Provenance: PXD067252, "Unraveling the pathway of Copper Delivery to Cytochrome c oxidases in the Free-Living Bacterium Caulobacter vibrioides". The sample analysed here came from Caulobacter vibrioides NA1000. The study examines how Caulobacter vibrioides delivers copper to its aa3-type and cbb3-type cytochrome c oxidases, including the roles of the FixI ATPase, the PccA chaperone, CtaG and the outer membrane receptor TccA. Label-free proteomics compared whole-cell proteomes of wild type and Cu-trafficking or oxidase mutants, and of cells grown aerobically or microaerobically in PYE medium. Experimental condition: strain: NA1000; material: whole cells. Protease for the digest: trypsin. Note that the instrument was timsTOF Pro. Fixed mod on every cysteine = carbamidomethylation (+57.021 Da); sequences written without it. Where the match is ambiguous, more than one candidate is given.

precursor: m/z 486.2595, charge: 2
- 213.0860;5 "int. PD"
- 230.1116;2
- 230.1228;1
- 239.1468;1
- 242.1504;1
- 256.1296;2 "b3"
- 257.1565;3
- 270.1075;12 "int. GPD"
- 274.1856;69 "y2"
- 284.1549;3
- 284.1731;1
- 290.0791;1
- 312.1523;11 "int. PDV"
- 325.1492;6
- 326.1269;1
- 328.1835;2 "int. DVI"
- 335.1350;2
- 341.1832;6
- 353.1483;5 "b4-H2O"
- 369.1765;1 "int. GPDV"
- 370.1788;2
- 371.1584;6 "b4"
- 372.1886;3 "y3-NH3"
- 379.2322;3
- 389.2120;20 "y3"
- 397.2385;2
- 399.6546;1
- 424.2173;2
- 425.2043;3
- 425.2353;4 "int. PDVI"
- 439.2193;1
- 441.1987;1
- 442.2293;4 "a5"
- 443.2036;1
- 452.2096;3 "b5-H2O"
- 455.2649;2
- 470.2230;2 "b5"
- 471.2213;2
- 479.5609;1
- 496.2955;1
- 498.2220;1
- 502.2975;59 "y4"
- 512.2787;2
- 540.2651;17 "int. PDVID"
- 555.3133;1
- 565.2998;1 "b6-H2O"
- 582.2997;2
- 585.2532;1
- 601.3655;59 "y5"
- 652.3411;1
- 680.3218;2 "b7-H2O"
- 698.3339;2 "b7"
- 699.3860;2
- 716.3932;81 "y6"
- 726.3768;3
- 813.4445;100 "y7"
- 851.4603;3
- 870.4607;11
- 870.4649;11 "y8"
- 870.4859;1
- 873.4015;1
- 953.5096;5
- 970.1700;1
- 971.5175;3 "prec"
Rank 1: TGPDVIDVR
Est. probability: 0.99
Calculated monoisotopic mass: 970.5084 Da; Bond coverage: 7 of 8; Protein match: Citrate synthase (CCNA_01983, A0A0H3C985); Protein positions: 23-31; Taxon: Caulobacter vibrioides; Observed mass: 970.504 Da